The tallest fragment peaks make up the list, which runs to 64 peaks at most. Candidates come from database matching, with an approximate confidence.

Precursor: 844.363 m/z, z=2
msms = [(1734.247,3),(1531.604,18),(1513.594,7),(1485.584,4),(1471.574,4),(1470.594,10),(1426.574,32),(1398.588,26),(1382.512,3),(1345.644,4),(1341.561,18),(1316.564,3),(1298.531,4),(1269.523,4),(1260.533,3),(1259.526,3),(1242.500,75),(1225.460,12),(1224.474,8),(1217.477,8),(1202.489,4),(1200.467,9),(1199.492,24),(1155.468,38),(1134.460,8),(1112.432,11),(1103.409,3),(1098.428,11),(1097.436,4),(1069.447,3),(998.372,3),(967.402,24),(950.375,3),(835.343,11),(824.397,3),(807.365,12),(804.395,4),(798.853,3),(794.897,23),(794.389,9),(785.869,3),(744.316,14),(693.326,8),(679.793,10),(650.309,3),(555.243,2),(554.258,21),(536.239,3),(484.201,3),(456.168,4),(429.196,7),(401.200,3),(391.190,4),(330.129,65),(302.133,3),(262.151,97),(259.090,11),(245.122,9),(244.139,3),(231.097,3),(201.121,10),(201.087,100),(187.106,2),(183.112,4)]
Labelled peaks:
* 187.106 = internal-VS
* 201.087 = b(2)
* 231.097 = internal-EE-CO
* 244.139 = y(2)-H2O
* 245.122 = y(2)-NH3
* 259.090 = internal-EE
* 262.151 = y(2)
* 302.133 = a(3)
* 330.129 = b(3)
* 391.190 = y(3)
* 401.200 = a(4)
* 429.196 = b(4)
* 484.201 = y(7)-NH3^2+
* 536.239 = y(4)-H2O
* 554.258 = y(4)
* 555.243 = b(6)-H2O
* 679.793 = y(11)^2+
* 693.326 = y(5)-NH3
* 744.316 = y(12)^2+
* 807.365 = y(6)-NH3
* 824.397 = y(6)
* 835.343 = p-H2O^2+
* 967.402 = y(7)-NH3
* 1098.428 = y(8)-NH3
* 1134.460 = b(10)
* 1155.468 = y(9)-NH3
* 1242.500 = y(10)-NH3
* 1259.526 = y(10)
* 1260.533 = y(10) iso1
* 1341.561 = y(11)-NH3
* 1426.574 = b(12)
* 1470.594 = y(12)-NH3
* 1513.594 = b(13)
Matches:
1. AEEVSGMC[Carbamidomethyl]NRYESR: 0.99
Formula: C66H106N22O26S2
Theoretical neutral mass: 1686.7090 Da
Matched intensity: 73%
Backbone bonds with an ion: 8 of 13
Organism: Leishmania mexicana
Residues the ladder does not order: A1-E2, S5-C8, N9-R10

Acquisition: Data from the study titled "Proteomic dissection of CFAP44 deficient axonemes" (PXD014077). The sample comes from Leishmania mexicana MHOM/GT/2001/U1103. Proteolysis: trypsin. Instrument = Q Exactive; fragmentation = HCD.